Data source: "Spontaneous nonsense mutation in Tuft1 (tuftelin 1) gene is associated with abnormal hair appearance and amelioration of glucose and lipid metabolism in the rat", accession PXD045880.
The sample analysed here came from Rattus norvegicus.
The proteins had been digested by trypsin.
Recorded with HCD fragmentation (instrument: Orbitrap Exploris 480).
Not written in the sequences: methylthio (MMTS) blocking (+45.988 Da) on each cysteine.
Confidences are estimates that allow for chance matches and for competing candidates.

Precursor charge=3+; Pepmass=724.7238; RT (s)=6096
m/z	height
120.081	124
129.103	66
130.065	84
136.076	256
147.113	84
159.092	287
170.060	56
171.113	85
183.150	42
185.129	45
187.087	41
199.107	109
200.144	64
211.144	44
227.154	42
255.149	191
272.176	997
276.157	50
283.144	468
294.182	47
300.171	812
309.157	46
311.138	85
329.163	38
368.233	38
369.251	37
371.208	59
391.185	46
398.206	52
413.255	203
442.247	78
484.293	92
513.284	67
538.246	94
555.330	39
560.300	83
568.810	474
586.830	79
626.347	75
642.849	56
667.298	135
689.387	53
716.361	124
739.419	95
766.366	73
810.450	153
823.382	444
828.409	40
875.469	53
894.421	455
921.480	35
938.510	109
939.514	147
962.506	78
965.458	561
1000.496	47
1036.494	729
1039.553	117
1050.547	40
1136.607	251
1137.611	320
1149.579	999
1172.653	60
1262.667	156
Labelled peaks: 147.113 (y1 +K), 689.387 (y6), 962.506 (y9 +SSV), 1172.653 (y11 +PL), 586.830 (y11(2+)), 199.107 (b2 +TP), 828.409 (b8), 1000.496 (b10 +TA), 129.103 (y1-H2O), 171.113 (a2)
Peptide matches:
#1 TPSVNTIDTAPLSSVDSLINK [90%]
Modified residues: none; Theoretical neutral mass: 2171.1321 Da; Precursor error: +8.0 ppm; Intensity explained: 6%; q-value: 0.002; Measured neutral mass: 2171.150 Da; Residues whose order the peaks leave open: T1-P2, S3-D8, T9-A10, P11-L12, S13-V15, D16-N20
Another precursor seems to contribute: WLLAAAGVEFDEK, 2+, precursor 724.88. Ions: 276.157 (y2), 300.171 (b2), 391.185 (y3), 413.255 (b3), 484.293 (b4), 555.330 (b5), 667.298 (y5), 766.366 (y6), 823.382 (y7), 894.421 (y8), 965.458 (y9), 1036.494 (y10), 1149.579 (y11), 1262.667 (y12)